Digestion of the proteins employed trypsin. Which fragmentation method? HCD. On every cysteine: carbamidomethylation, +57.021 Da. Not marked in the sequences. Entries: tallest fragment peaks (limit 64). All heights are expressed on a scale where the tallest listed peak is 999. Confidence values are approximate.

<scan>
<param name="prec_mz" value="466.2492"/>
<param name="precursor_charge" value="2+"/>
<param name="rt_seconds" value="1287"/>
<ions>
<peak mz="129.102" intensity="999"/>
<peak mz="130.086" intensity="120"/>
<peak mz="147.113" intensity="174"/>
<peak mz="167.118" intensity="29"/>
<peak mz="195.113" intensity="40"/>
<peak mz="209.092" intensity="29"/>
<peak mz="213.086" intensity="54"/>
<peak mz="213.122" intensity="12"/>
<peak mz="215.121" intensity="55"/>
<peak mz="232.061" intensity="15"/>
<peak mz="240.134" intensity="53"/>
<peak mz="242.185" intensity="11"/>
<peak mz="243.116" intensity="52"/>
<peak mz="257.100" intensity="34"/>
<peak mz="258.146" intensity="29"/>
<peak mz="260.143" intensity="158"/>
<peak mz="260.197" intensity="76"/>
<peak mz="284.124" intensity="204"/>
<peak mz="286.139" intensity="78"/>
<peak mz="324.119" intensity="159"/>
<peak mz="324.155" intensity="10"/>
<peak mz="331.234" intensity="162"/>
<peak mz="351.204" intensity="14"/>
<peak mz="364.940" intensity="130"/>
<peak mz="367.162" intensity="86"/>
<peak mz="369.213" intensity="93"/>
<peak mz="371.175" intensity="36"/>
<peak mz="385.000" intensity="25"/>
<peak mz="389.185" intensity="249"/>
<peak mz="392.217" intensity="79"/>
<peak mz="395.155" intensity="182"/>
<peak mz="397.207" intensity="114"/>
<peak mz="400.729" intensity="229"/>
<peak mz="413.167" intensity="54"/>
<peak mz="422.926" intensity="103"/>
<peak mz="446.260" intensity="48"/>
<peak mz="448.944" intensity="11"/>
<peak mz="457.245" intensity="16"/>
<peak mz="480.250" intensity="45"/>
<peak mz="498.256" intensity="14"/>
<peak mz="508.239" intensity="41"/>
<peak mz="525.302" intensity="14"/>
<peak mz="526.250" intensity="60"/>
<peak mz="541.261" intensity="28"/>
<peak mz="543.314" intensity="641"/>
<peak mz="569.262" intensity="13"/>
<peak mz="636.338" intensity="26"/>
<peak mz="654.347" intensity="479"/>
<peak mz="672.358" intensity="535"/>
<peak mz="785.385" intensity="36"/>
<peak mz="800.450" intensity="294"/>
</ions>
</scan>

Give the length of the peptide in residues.
Number of residues: 8.

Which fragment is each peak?
147.113: y1+; 260.197: y2+; 331.234: y3+; 446.260: y4+; 543.314: y5+; 672.358: y6+; 800.450: y7+; 400.729: y7++; 260.143: b2+; 389.185: b3+; 785.385: b7+; 129.102: y1-H2O+; 130.086: y1-NH3+; 242.185: y2-H2O+; 215.121: y4-NH3++; 525.302: y5-H2O+; 654.347: y6-H2O+; 392.217: y7-NH3++; 243.116: b2-NH3+; 371.175: b3-H2O+; 457.245: prec-H2O++; 213.086: int PD; 240.134: int KE-H2O; 258.146: int KE; 284.124: int PDA; 397.207: int PDAI; 413.167: int EPDA

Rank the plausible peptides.
#1 MKEPDAIK (confidence 0.99)

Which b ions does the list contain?
b2, b3 and b7.

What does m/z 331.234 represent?
m/z 331.234, ion y3+, the last 3 residues (AIK), charge 1+.

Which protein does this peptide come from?
CUGBP Elav-like family member 3 (CELF3, Q5SZQ8), residues 1 to 8.